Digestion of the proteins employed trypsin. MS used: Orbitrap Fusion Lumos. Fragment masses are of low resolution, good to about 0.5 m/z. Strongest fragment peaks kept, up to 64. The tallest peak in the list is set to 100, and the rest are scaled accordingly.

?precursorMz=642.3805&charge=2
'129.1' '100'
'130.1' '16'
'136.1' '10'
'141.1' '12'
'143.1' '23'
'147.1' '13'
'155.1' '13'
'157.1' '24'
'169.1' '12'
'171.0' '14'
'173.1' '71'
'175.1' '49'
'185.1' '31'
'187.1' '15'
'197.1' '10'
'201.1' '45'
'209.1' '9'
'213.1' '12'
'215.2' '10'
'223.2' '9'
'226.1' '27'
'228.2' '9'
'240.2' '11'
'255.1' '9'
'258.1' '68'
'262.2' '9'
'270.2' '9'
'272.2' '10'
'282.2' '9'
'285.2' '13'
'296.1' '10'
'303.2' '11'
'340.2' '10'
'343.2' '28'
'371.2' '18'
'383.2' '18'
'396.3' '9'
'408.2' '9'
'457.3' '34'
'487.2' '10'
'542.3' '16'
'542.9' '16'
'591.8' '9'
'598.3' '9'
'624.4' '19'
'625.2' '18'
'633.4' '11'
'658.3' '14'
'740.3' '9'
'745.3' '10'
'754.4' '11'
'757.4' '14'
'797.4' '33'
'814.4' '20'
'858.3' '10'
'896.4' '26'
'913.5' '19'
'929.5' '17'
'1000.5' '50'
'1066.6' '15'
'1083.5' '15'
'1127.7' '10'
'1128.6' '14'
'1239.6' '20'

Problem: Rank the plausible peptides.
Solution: TVGIVGVGNVGRR (prob. 0.99)

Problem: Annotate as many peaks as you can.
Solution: y1-H2O (157.1), a2 (173.1), y1 (175.1), b2 (201.1), b3-H2O (240.2), b3 (258.1), a4 (343.2), b4 (371.2), y9²⁺ (457.3), y4 (487.2), y11²⁺ (542.3), y12²⁺ (591.8), prec-H2O²⁺ (633.4), y6 (658.3), y7 (757.4), b9 (797.4), y8 (814.4), b10 (896.4), y9 (913.5), y11-NH3 (1066.6), y11 (1083.5)

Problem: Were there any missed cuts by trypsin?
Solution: Yes, 1: after R12.

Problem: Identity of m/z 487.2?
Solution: The peak at m/z 487.2 is y4: the last 4 residues (VGRR), charge 1+.

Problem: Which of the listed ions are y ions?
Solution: y1, y4, y6, y7, y8, y9, y11 and y12.

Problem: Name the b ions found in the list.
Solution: b2, b3, b4, b9 and b10.